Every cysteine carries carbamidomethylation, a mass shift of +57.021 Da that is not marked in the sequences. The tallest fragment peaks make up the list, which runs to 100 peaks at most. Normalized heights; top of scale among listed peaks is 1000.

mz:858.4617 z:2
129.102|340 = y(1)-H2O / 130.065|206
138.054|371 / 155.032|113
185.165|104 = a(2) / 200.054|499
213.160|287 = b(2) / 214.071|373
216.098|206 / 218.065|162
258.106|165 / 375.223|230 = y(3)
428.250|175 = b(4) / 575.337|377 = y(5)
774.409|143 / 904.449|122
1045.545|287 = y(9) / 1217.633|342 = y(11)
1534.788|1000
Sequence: LVNTAATNQEVSIDLK
Assignment confidence: good
Monoisotopic mass: 1714.9101 Da | Precursor error: -0.7 ppm | Cleavages seen: 6 of 15 | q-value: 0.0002 | Source protein: non-reducing end alpha-L-arabinofuranosidase (Fjoh_3113, A5FF88) | Residues: 585-600 | Taxon: Flavobacterium johnsoniae | Order taken from the database: L1-V2, N3-T4, A6-T7, N8-V11, S12-I13, D14-K16

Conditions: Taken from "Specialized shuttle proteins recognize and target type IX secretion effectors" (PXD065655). Species: Flavobacterium johnsoniae. Recorded for this sample: strain: CJ1827 (streptomycin-resistant derivative of ATCC 17061); material: cell lysate; medium: Casitone Yeast Extract (CYE); extract: anti-GFP co-immunoprecipitation after DSSO cross-linking. The proteins had been digested by trypsin. Instrument used: Q Exactive Plus. Fragments with a clear isotope pattern were recalculated as singly charged ions.